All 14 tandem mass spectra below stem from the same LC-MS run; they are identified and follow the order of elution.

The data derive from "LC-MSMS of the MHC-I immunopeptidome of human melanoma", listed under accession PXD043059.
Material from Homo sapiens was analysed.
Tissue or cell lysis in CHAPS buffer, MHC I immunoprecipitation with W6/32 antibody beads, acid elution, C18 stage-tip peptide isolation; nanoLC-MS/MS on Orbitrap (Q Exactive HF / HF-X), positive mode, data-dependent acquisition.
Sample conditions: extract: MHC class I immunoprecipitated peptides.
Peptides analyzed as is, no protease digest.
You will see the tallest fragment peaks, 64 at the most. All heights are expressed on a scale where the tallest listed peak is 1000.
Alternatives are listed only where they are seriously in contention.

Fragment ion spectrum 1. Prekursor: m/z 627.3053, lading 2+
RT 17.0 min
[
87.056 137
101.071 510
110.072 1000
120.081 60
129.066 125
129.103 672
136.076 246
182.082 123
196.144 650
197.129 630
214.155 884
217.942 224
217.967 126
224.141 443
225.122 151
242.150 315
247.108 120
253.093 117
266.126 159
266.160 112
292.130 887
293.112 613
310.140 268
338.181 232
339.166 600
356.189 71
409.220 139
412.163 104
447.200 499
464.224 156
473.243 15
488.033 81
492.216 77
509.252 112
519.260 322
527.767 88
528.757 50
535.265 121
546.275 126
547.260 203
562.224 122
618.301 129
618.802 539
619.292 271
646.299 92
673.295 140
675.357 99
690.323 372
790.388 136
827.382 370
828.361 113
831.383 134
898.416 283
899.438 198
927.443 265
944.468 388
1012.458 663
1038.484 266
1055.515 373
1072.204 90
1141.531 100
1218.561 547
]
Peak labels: {"y1": 182.082, "y2": 310.140, "y3": 447.200, "y4": 562.224, "y5": 690.323, "y6": 827.382, "y7": 898.416, "y8": 1012.458, "b2": 242.150, "b3": 356.189, "b8": 944.468, "y2-H2O": 292.130, "y2-NH3": 293.112, "y5-NH3": 673.295, "b2-H2O": 224.141, "b2-NH3": 225.122, "b3-H2O": 338.181, "b3-NH3": 339.166, "b4-H2O": 409.220, "b5-H2O": 546.275, "b5-NH3": 547.260, "b6-NH3": 675.357, "b7-NH3": 790.388, "b8-NH3": 927.443, "b8-NH3 2+": 464.224, "b9-NH3": 1055.515, "b9-H2O 2+": 527.767, "a1": 101.071, "a2": 214.155, "p-H2O 2+": 618.301, "p-NH3 2+": 618.802, "internal DH": 253.093, "internal HQ": 266.126, "internal HK": 266.160, "imm(N)": 87.056, "imm(H)": 110.072, "imm(Y)": 136.076}
First choice: QLNAHKDHQY
Match confidence: high, 99%
Other possibilities: n/a
PTMs: none
Elemental formula: C54H80N18O17
Backbone bonds with an ion: 8 of 9
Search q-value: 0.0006
Residues whose order the peaks leave open: Q1-L2

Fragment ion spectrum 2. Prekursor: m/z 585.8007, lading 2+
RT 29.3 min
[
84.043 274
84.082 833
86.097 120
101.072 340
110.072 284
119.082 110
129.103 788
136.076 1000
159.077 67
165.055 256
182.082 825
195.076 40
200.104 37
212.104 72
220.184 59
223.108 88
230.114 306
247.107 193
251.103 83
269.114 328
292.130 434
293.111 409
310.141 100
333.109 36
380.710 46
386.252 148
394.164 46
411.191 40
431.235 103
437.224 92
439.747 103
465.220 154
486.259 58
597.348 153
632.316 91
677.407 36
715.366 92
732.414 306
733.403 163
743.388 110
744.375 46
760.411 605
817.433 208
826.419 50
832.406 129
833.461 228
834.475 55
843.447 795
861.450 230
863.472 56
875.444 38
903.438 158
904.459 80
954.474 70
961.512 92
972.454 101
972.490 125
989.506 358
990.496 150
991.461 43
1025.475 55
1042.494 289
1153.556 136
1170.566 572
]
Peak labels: {"y1": 182.082, "y2": 310.141, "y3": 411.191, "y9": 1042.494, "b3": 386.252, "b6": 597.348, "b7": 760.411, "b7 2+": 380.710, "b8 2+": 431.235, "y2-H2O": 292.130, "y2-NH3": 293.111, "y3-NH3": 394.164, "y9-NH3": 1025.475, "b7-NH3": 743.388, "b8-H2O": 843.447, "b9-NH3": 972.490, "b9-H2O 2+": 486.259, "a7": 732.414, "internal GPG": 212.104, "internal TQ": 230.114, "imm(Q-NH3)": 84.043, "imm(K-NH3)": 84.082, "imm(Q)": 101.072, "imm(Y)": 136.076}
First choice: KTRGPGYTQY
Match confidence: high, 99%
Other possibilities: n/a
PTMs: none
Elemental formula: C52H79N15O16
Backbone bonds with an ion: 6 of 9
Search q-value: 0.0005
Residues whose order the peaks leave open: T2-R3, G4-G6

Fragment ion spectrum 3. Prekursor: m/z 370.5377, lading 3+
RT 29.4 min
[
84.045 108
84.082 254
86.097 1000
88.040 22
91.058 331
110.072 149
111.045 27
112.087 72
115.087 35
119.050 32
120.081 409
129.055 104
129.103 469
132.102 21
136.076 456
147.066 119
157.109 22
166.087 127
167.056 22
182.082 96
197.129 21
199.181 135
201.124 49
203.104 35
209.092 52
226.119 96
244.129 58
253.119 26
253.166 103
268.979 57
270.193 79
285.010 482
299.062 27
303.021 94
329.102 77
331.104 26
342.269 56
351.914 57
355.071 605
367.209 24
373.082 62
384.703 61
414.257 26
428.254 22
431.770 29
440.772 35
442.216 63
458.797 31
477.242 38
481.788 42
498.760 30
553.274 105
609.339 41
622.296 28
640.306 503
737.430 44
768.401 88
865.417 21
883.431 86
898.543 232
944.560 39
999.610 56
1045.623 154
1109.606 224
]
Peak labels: {"y1": 182.082, "y4": 553.274, "y5": 640.306, "y6": 768.401, "y6 2+": 384.703, "y7": 883.431, "y7 2+": 442.216, "y8 2+": 498.760, "y5-H2O": 622.296, "y7-H2O": 865.417, "a2": 199.181, "imm(K-NH3)": 84.082, "imm(L/I)": 86.097, "imm(D)": 88.040, "imm(R-NH3)": 112.087, "imm(Y)": 136.076}
First choice: LIDKSTNRY
Match confidence: high, 99%
Other possibilities: n/a
PTMs: none
Elemental formula: C48H80N14O16
Backbone bonds with an ion: 6 of 8
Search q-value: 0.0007
Residues whose order the peaks leave open: T6-R8

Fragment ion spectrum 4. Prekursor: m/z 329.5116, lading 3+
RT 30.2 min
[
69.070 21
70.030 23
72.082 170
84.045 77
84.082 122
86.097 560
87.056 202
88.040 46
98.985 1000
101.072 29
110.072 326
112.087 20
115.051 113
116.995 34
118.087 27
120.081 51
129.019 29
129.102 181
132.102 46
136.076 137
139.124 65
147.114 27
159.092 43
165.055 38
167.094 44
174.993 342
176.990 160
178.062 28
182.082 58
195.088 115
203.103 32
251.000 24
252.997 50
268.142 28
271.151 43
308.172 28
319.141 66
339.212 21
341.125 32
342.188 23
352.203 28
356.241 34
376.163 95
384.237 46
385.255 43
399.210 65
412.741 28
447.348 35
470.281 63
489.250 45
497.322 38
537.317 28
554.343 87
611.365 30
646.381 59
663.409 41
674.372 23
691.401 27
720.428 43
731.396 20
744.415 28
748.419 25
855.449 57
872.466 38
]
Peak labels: {"y1": 182.082, "y2": 319.141, "y3": 376.163, "y4": 489.250, "y6": 744.415, "y7": 872.466, "b2": 115.051, "b4": 399.210, "b6": 611.365, "y7-NH3": 855.449, "a2": 87.056, "internal IGH": 308.172, "internal GQR": 342.188, "internal QRV": 384.237, "internal QRVI": 497.322, "imm(V)": 72.082, "imm(Q-NH3)": 84.045, "imm(L/I)": 86.097, "imm(Q)": 101.072, "imm(H)": 110.072, "imm(R-NH3)": 112.087, "imm(Y)": 136.076}
First choice: GGQRVIGHY
Match confidence: high, 99%
Other possibilities: n/a
PTMs: none
Elemental formula: C43H67N15O12
Backbone bonds with an ion: 7 of 8
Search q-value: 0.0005
Residues whose order the peaks leave open: none

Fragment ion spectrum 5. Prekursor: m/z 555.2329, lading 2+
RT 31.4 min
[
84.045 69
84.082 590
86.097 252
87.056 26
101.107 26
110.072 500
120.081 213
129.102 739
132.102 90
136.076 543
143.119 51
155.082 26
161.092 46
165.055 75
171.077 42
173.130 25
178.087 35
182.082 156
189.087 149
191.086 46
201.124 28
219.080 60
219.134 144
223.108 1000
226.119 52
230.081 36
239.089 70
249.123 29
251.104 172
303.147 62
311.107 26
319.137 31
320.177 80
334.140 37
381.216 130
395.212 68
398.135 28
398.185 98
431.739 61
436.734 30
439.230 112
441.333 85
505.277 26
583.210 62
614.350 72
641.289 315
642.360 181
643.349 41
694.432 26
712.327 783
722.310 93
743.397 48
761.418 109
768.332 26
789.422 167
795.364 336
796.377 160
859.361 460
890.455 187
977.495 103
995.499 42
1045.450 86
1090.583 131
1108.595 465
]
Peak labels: {"y1": 182.082, "y3": 439.230, "y5": 641.289, "y6": 712.327, "y7": 859.361, "b2": 251.104, "b3": 398.135, "y7-CH4SO": 795.364, "b3-CH4SO": 334.140, "a2": 223.108, "imm(Y)": 136.076}
First choice: SYM[+15.9949]ASDRTY
Match confidence: high, 99%
Other possibilities: n/a
PTMs: oxidation on M3
Elemental formula: C46H68N12O18S
Backbone bonds with an ion: 5 of 8
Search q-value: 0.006
Residues whose order the peaks leave open: S1-Y2, S5-D6, R7-T8

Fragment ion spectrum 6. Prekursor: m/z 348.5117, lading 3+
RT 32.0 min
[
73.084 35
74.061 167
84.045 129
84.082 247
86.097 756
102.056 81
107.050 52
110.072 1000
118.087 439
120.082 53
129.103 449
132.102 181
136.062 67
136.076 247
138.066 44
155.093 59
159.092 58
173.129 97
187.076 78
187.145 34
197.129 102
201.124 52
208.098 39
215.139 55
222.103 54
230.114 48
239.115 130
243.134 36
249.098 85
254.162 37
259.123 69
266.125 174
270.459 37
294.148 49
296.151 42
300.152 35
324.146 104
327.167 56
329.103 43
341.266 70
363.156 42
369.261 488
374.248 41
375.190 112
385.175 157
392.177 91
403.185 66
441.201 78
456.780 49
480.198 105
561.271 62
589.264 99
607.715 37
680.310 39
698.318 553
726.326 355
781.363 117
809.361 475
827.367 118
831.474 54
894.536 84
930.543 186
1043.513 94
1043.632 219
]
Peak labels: {"y1": 118.087, "b2": 266.125, "b3": 403.185, "b4": 589.264, "b5": 726.326, "b6": 827.367, "b2-NH3": 249.098, "b3-H2O": 385.175, "b6-H2O": 809.361, "a3": 375.190, "a4": 561.271, "p": 1043.513, "imm(T)": 74.061, "imm(Q-NH3)": 84.045, "imm(H)": 110.072, "imm(W)": 159.092}
First choice: HQHWHTVV
Match confidence: high, 99%
Other possibilities: n/a
PTMs: none
Elemental formula: C48H66N16O11
Backbone bonds with an ion: 6 of 7
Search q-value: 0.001
Residues whose order the peaks leave open: H1-Q2

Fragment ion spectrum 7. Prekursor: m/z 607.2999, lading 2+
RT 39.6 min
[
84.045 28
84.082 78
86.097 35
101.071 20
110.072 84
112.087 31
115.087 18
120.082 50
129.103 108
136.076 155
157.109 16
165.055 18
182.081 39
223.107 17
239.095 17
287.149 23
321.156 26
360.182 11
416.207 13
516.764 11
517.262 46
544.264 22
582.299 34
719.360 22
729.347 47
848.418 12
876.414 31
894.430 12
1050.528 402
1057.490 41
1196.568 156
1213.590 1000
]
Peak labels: {"y1": 182.081, "y8": 1057.490, "b3": 416.207, "b4": 544.264, "b6": 729.347, "b7": 876.414, "b8 2+": 516.764, "y2-NH3": 321.156, "a7": 848.418, "p": 1213.590, "imm(Q-NH3)": 84.045, "imm(Q)": 101.071, "imm(R-NH3)": 112.087, "imm(F)": 120.082, "imm(Y)": 136.076}
First choice: RMQQGQFRY
Match confidence: high, 99%
Other possibilities: n/a
PTMs: none
Elemental formula: C52H80N18O14S
Backbone bonds with an ion: 6 of 8
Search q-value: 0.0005
Residues whose order the peaks leave open: M2-Q3, G5-Q6

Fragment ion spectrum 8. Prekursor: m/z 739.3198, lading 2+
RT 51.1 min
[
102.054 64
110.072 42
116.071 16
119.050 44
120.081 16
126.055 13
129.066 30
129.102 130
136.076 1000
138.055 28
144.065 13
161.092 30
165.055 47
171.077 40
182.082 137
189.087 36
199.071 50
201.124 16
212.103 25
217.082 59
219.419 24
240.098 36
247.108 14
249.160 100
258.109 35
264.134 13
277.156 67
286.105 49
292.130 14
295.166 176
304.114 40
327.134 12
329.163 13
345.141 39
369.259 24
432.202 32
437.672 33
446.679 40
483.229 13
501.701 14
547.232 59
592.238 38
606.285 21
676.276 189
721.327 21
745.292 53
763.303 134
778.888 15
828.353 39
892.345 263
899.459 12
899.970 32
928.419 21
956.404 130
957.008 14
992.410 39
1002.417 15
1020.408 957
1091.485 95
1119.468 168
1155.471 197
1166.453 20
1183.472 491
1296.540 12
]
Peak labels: {"y1": 182.082, "y2": 295.166, "b3": 432.202, "b4": 547.232, "b5": 676.276, "b6": 763.303, "b7": 892.345, "b7 2+": 446.679, "b8": 1020.408, "b9": 1183.472, "b9 2+": 592.238, "y2-H2O": 277.156, "b4-CH4SO": 483.229, "b6-H2O": 745.292, "b7-CH4SO": 828.353, "b7-H2O 2+": 437.672, "b8-CH4SO": 956.404, "b8-H2O 2+": 501.701, "b9-CH4SO": 1119.468, "b9-NH3": 1166.453, "a8": 992.410, "a9": 1155.471, "internal ES-CO": 189.087, "internal ES-H2O": 199.071, "internal ES": 217.082, "internal EQ-H2O": 240.098, "internal EQ": 258.109, "internal QY-CO": 264.134, "internal QY": 292.130, "internal SEQ": 345.141, "imm(E)": 102.054, "imm(Y)": 136.076}
First choice: RQM[+15.9949]DESEQYLY
Match confidence: high, 99%
Other possibilities: n/a
PTMs: oxidation on M3
Elemental formula: C62H92N16O24S
Backbone bonds with an ion: 8 of 10
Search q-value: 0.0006
Residues whose order the peaks leave open: R1-M3

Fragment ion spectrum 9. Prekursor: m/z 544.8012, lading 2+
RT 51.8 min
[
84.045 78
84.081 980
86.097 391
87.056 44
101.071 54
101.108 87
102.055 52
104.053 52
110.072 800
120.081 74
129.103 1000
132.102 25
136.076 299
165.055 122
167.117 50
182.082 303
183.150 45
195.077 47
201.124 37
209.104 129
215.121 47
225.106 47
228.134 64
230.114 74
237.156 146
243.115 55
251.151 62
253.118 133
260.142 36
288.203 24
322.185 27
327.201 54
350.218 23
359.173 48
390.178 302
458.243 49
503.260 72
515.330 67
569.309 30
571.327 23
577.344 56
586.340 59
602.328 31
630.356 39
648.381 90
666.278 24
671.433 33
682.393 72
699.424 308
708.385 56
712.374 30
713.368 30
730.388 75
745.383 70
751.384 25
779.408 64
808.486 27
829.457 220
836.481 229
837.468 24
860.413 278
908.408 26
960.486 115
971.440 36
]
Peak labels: {"y1": 182.082, "y2": 253.118, "y3": 390.178, "y4": 503.260, "y5": 602.328, "y6": 730.388, "y7": 829.457, "y8": 960.486, "b2": 260.142, "b5": 586.340, "b6": 699.424, "b6 2+": 350.218, "b7": 836.481, "y6-NH3": 713.368, "b2-NH3": 243.115, "b5-NH3": 569.309, "b6-NH3": 682.393, "a1": 101.108, "a7": 808.486, "internal HA": 209.104, "internal VQ": 228.134, "internal LH": 251.151, "internal LHA": 322.185, "internal VQV": 327.201, "internal MVQ": 359.173, "internal MVQV": 458.243, "imm(Q-NH3)": 84.045, "imm(K-NH3)": 84.081, "imm(L/I)": 86.097, "imm(Q)": 101.071, "imm(M)": 104.053, "imm(H)": 110.072, "imm(Y)": 136.076}
First choice: KMVQVLHAY
Match confidence: high, 99%
Other possibilities: n/a
PTMs: none
Elemental formula: C50H81N13O12S
Backbone bonds with an ion: 8 of 8
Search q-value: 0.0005
Residues whose order the peaks leave open: none

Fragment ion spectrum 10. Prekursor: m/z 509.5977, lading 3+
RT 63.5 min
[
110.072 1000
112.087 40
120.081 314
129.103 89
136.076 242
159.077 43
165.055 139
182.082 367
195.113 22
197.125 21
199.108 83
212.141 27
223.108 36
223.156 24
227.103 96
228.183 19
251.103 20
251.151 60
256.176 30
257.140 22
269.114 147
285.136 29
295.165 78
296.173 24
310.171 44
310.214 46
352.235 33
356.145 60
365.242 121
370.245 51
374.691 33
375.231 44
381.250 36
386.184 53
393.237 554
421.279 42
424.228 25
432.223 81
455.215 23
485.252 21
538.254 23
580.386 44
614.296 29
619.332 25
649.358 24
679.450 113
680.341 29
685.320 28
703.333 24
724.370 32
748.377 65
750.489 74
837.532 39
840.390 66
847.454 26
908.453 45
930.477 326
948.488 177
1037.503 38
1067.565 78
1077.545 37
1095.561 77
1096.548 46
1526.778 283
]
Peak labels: {"y1": 182.082, "y2": 295.165, "y3": 432.223, "y5": 680.341, "y7": 908.453, "y8": 1037.503, "b2": 256.176, "b3": 393.237, "b3 2+": 197.125, "b5": 619.332, "b5 2+": 310.171, "b6": 748.377, "b6 2+": 374.691, "b7": 847.454, "b7 2+": 424.228, "b8": 948.488, "b9": 1095.561, "b3-H2O": 375.231, "b8-H2O": 930.477, "b9-H2O": 1077.545, "a2": 228.183, "a3": 365.242, "a9": 1067.565, "p": 1526.778, "internal PE-CO": 199.108, "internal HL-CO": 223.156, "internal PE": 227.103, "internal HL": 251.151, "internal FH-CO": 257.140, "internal FH": 285.136, "internal PEE": 356.145, "internal TFH": 386.184, "internal PEEV": 455.215, "internal VTFH": 485.252, "internal PEEVTF": 703.333, "imm(H)": 110.072, "imm(R-NH3)": 112.087, "imm(F)": 120.081, "imm(Y)": 136.076}
First choice: RVHPEEVTFHLY
Match confidence: high, 99%
Other possibilities: n/a
PTMs: none
Elemental formula: C71H103N19O19
Backbone bonds with an ion: 10 of 11
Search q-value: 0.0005
Residues whose order the peaks leave open: R1-V2
Another precursor seems to contribute: KLQPLVASY (2+, m/z 509.80): y2 269.114, b3 370.245, b5 580.386, y6 649.358, b6 679.450, b7 750.489

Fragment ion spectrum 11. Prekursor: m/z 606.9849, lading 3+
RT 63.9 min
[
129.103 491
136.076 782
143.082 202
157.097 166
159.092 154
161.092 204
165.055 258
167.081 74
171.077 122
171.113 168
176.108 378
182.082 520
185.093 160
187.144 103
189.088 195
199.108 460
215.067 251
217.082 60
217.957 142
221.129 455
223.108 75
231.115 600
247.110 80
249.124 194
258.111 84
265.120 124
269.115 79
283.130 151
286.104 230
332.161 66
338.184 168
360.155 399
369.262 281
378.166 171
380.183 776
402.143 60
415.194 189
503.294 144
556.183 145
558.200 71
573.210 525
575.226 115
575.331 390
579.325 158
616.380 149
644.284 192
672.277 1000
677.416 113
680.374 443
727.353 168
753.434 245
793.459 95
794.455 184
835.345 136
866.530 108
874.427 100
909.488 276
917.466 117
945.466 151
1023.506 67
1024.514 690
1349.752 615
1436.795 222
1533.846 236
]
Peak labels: {"y4": 503.294, "y5": 616.380, "y6": 753.434, "y7": 866.530, "y11": 1349.752, "y12": 1436.795, "y13": 1533.846, "b2": 215.067, "b3": 286.104, "a3": 258.111}
First choice: [+42.0106]-GDAPSPEEKLHLITRN
Match confidence: fairly high, 90%
Other possibilities: n/a
PTMs: acetylation on the N-terminus
Elemental formula: C78H127N23O27
Backbone bonds with an ion: 8 of 15
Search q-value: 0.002
Residues whose order the peaks leave open: G1-D2, P6-K9, I13-N16

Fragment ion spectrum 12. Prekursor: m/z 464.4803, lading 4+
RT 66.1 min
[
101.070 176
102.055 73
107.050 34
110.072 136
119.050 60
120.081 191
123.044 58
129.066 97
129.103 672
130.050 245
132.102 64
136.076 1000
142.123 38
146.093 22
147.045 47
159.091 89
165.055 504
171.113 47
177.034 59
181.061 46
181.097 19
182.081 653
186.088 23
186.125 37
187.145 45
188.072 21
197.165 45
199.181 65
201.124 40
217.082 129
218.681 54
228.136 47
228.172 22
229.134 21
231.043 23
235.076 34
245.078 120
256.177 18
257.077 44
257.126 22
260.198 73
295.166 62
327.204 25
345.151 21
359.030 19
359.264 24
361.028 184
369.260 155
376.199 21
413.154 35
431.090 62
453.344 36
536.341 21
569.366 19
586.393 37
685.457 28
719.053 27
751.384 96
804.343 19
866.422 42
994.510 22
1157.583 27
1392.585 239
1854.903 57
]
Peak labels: {"y1": 182.081, "y2": 345.151, "y5": 751.384, "y5 2+": 376.199, "y6": 866.422, "y7": 994.510, "y8": 1157.583, "b2": 129.066, "b3": 257.126, "a2": 101.070, "a3": 229.134, "p": 1854.903, "imm(H)": 110.072, "imm(Y)": 136.076, "imm(W)": 159.091}
First choice: AGQPTGWYKDLRHYY
Match confidence: high, 99%
Other possibilities: n/a
PTMs: none
Elemental formula: C87H119N23O23
Backbone bonds with an ion: 8 of 14
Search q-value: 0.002
Residues whose order the peaks leave open: A1-G2, P4-W7, L11-H13

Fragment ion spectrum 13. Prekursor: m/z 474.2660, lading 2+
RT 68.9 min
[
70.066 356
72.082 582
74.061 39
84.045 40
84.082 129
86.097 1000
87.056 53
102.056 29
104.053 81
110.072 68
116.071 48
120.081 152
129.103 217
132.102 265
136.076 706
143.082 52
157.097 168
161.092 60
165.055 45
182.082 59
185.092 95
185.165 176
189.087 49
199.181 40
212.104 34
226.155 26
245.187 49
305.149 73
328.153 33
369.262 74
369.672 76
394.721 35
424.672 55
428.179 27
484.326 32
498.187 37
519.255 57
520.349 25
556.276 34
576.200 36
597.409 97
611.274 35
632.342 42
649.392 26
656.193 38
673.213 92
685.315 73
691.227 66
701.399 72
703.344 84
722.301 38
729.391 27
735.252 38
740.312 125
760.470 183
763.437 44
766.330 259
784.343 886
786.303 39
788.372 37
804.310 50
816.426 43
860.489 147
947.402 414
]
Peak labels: {"y1": 132.102, "y2": 245.187, "y4": 520.349, "y5": 649.392, "y6": 763.437, "y7": 860.489, "b2": 185.092, "b4": 428.179, "b5": 556.276, "b6": 703.344, "b7": 816.426, "a2": 157.097, "internal NEKF": 519.255, "internal PNEKFL": 729.391, "imm(P)": 70.066, "imm(E-H2O)": 84.045, "imm(K-NH3)": 84.082, "imm(L/I)": 86.097, "imm(N)": 87.056, "imm(E)": 102.056, "imm(F)": 120.081}
First choice: SPNEKFLL
Match confidence: high, 99%
Other possibilities: n/a
PTMs: none
Elemental formula: C44H70N10O13
Backbone bonds with an ion: 7 of 7
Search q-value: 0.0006
Residues whose order the peaks leave open: none

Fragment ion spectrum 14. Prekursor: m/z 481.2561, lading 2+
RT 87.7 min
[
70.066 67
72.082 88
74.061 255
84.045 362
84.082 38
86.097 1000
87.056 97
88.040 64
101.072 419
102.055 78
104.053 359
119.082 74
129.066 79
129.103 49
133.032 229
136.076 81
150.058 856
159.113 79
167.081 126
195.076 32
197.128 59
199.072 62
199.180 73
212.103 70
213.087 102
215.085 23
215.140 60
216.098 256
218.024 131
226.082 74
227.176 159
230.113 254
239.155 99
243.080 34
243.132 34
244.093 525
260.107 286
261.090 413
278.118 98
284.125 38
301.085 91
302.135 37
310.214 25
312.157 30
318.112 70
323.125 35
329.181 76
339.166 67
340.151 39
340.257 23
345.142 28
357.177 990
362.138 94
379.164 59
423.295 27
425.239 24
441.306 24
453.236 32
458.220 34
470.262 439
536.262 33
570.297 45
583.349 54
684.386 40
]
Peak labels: {"y1": 150.058, "y2": 278.118, "y3": 379.164, "b2": 244.093, "b3": 357.177, "b4": 470.262, "b5": 583.349, "y2-H2O": 260.107, "y2-NH3": 261.090, "y3-NH3": 362.138, "b2-H2O": 226.082, "b3-H2O": 339.166, "b3-NH3": 340.151, "b4-NH3": 453.236, "a1": 87.056, "a2": 216.098, "a3": 329.181, "internal LT-H2O": 197.128, "internal LL-CO": 199.180, "internal TQ-H2O": 212.103, "internal LT": 215.140, "internal LL": 227.176, "internal TQ": 230.113, "internal EL": 243.132, "internal LLLT": 441.306, "imm(T)": 74.061, "imm(E-H2O)": 84.045, "imm(L/I)": 86.097, "imm(Q)": 101.072, "imm(E)": 102.055, "imm(M)": 104.053}
First choice: NELLLTQM
Match confidence: high, 99%
Other possibilities: n/a
PTMs: none
Elemental formula: C41H72N10O14S
Backbone bonds with an ion: 6 of 7
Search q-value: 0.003
Residues whose order the peaks leave open: N1-E2